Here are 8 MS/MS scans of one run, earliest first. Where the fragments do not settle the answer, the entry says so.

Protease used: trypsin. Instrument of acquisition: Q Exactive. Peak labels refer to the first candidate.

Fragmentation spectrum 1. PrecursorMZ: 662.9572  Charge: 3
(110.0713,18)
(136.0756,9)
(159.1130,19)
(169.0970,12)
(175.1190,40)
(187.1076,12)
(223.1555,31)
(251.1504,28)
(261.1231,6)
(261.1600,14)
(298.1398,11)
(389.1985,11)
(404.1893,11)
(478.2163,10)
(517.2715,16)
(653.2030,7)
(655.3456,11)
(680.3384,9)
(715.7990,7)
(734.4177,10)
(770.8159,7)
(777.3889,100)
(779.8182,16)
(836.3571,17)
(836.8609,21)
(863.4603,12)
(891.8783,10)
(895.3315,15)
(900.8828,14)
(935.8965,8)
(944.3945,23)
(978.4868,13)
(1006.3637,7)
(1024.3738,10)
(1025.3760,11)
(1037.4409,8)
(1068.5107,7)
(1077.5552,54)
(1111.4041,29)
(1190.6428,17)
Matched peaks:
ion	m/z
y1 +R	175.1190
y3 +ND	404.1893
y4 +L	517.2715
y5 +Y	680.3384
y6 +P	777.3889
y6++	389.1985
y12++	779.8182
y13++ +I	836.3571
y14++ +E	900.8828
y15++ +S	944.3945
b2 +VS	187.1076
y12-H2O++	770.8159
y14-H2O++	891.8783
b2-H2O	169.0970
b3-H2O	298.1398
a2	159.1130
int PY	261.1231
imm Y	136.0756
y13++ 13C	836.8609
What it could be:
* VSEIEEEQEDPYLNDR plus a sodium ion in place of a proton (+21.982 Da), site not determined | 0.90

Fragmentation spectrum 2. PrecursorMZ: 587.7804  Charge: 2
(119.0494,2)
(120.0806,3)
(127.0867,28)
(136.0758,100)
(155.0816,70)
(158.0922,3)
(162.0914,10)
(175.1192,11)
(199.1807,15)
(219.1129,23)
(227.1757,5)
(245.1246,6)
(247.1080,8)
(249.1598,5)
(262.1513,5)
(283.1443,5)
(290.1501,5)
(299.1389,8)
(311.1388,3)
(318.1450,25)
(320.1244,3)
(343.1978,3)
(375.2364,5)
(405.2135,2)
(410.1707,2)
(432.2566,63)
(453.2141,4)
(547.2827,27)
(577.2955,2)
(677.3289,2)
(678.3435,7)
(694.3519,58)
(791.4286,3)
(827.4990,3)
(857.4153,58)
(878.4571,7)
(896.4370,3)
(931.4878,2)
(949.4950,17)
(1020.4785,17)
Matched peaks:
ion	m/z
y1 +R	175.1192
y2 +S	262.1513
y3 +I	375.2364
y4 +G	432.2566
y5 +D	547.2827
y6 +F	694.3519
y7 +Y	857.4153
y8 +Y	1020.4785
b2 +[Delta:H(2)C(2)]-AG	155.0816
b3 +Y	318.1450
y1-NH3	158.0922
y2-NH3	245.1246
y6-NH3	677.3289
a2	127.0867
a3	290.1501
int YF-CO	283.1443
int YF	311.1388
int FDG	320.1244
imm F	120.0806
imm Y	136.0758
What it could be:
* [Delta:H(2)C(2)]-AGYYFDGISR | 0.85

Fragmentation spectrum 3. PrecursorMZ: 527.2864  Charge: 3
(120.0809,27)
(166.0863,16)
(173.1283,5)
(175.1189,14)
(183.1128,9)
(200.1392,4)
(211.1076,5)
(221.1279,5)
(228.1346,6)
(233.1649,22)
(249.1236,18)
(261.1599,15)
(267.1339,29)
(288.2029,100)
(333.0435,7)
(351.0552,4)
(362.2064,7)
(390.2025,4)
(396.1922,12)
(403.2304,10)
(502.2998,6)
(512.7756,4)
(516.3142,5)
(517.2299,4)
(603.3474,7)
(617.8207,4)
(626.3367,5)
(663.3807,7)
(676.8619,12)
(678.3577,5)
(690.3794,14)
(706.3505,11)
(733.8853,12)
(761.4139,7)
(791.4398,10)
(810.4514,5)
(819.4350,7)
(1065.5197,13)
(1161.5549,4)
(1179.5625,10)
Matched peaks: nothing assigned
What it could be: no peptide assigned

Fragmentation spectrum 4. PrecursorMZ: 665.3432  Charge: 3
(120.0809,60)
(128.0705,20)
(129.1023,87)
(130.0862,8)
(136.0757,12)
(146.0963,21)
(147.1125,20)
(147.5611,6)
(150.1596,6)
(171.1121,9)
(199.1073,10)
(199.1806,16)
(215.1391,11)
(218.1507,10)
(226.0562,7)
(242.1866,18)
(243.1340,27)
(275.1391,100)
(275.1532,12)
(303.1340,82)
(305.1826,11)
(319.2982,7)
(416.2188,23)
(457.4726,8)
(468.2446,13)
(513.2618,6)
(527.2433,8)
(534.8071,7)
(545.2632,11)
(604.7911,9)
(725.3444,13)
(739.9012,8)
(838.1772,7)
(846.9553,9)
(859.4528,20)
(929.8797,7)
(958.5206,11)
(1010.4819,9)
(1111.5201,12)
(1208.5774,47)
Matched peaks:
ion	m/z
y1 +K	147.1125
y2 +A	218.1507
y3 +S	305.1826
y4 +Y	468.2446
y6 +EQ	725.3444
y9 +GEV	1010.4819
y10 +T	1111.5201
y11 +P	1208.5774
y11++	604.7911
b2 +[Delta:H(2)C(2)]-FE	303.1340
b3 +L	416.2188
b4 +E	545.2632
y1-H2O	129.1023
y1-NH3	130.0862
b4-H2O	527.2433
a1	146.0963
a2	275.1391
int PT-CO	171.1121
int PT	199.1073
int EL-CO	215.1391
int LK	242.1866
int EL	243.1340
imm F	120.0809
imm Y	136.0757
What it could be:
* [Delta:H(2)C(2)]-FELELKPTGEVEQYSAK | 0.90

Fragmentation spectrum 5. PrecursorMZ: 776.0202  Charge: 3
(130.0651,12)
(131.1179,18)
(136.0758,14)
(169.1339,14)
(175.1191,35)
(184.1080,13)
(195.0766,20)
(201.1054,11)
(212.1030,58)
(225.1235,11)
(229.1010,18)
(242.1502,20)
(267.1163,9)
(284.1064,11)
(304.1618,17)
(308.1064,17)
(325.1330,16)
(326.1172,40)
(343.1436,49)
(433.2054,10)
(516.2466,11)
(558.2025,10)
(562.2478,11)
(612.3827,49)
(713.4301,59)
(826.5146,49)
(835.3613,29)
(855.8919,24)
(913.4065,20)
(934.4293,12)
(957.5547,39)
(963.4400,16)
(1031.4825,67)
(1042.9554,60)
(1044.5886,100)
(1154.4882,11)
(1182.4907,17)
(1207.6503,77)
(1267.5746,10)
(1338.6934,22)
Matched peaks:
ion	m/z
y1 +R	175.1191
y2 +E	304.1618
y3 +E	433.2054
y4 +E	562.2478
y6 +C[Carbamidomethyl]I	835.3613
y7 +V	934.4293
y8 +P	1031.4825
y8++	516.2466
y14++	855.8919
y15++ +D	913.4065
y17++ +C[Carbamidomethyl]V	1042.9554
b2 +IQ	242.1502
b10	1182.4907
b2-NH3	225.1235
a10	1154.4882
What it could be:
* IQC[Carbamidomethyl]VDGEWTALPVC[Carbamidomethyl]IEEER, carrying a sodium ion in place of a proton (+21.982 Da) at an undetermined site | 0.90

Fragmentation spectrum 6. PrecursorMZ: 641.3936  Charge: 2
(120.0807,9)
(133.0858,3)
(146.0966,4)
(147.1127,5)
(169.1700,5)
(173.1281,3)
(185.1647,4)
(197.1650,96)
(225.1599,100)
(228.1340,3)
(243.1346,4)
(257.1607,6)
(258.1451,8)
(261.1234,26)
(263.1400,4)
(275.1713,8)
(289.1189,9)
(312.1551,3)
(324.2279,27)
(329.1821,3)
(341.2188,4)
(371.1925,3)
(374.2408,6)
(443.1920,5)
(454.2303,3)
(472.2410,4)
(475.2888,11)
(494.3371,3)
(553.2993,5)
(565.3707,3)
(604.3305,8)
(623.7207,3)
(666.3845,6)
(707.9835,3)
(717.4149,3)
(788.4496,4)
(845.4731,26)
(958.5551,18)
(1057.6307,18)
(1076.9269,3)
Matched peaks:
ion	m/z
y1 +K	147.1127
y2 +Q	275.1713
y3 +V	374.2408
y4 +T	475.2888
y5 +E	604.3305
y6 +L	717.4149
y7 +A	788.4496
y8 +G	845.4731
y9 +I	958.5551
y10 +V	1057.6307
b2 +[Delta:H(2)C(2)]-VV	225.1599
b3 +V	324.2279
b5 +IG	494.3371
b6 +A	565.3707
y2-H2O	257.1607
y2-NH3	258.1451
a2	197.1650
int VQ	228.1340
int LE	243.1346
int TVQ	329.1821
int VIGA	341.2188
int GALE	371.1925
What it could be:
* [Delta:H(2)C(2)]-VVVIGALETVQK | 0.85

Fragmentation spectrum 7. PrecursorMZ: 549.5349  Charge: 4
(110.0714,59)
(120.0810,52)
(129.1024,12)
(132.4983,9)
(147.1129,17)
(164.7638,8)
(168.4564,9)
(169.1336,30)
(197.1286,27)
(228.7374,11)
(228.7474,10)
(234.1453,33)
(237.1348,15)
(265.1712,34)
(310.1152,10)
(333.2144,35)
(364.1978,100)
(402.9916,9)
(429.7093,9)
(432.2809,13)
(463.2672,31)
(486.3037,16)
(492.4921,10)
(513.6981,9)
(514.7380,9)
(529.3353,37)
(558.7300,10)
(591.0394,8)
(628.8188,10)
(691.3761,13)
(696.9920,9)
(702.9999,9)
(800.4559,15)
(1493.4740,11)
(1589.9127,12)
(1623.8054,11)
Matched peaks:
ion	m/z
y1 +K	147.1129
y2 +S	234.1453
y3 +V	333.2144
y4 +V	432.2809
y5 +P	529.3353
y5++	265.1712
y8 +DGV	800.4559
y12++	628.8188
b3 +[Delta:H(2)C(2)]-SLH	364.1978
b4 +V	463.2672
b6 +LD	691.3761
y1-H2O	129.1024
int VP-CO	169.1336
int VP	197.1286
int HV	237.1348
int DGH	310.1152
imm H	110.0714
imm F	120.0810
What it could be:
* [Delta:H(2)C(2)]-SLHVLDTFDGHFDGVPVVSK | 0.90

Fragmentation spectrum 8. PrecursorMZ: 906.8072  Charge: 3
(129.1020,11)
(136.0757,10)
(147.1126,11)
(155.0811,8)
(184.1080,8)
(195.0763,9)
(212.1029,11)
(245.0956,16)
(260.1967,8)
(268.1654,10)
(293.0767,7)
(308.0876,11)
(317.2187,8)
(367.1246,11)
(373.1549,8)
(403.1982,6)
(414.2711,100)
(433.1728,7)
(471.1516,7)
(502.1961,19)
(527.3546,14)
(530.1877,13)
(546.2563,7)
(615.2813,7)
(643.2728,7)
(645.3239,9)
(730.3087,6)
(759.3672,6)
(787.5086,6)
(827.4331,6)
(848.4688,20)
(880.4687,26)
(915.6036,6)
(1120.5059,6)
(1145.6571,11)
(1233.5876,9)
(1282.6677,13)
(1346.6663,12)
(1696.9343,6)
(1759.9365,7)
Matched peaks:
ion	m/z
y1 +K	147.1126
y2 +L	260.1967
y3 +G	317.2187
y4 +P	414.2711
y5 +I	527.3546
y7 +FI	787.5086
y8 +K	915.6036
y10 +DD	1145.6571
y15	1759.9365
y15++	880.4687
b2 +NP	212.1029
b7	759.3672
y1-H2O	129.1020
y15-CH4SO++	848.4688
b2-NH3	195.0763
b4-NH3	367.1246
b5-NH3	530.1877
b6-NH3	643.2728
a2	184.1080
int PG	155.0811
int PM[Oxidation]	245.0956
int IPG	268.1654
int PM[Oxidation]Q	373.1549
int PN[Deamidated]GY	433.1728
int PM[Oxidation]QE	502.1961
int PN[Deamidated]GYL	546.2563
int PM[Oxidation]QEL	615.2813
int PN[Deamidated]GYLV	645.3239
int PM[Oxidation]QELD	730.3087
imm Y	136.0757
What it could be:
* NPN[Deamidated]GYLVSIPM[Oxidation]QELDDKFIIPGLK | 0.80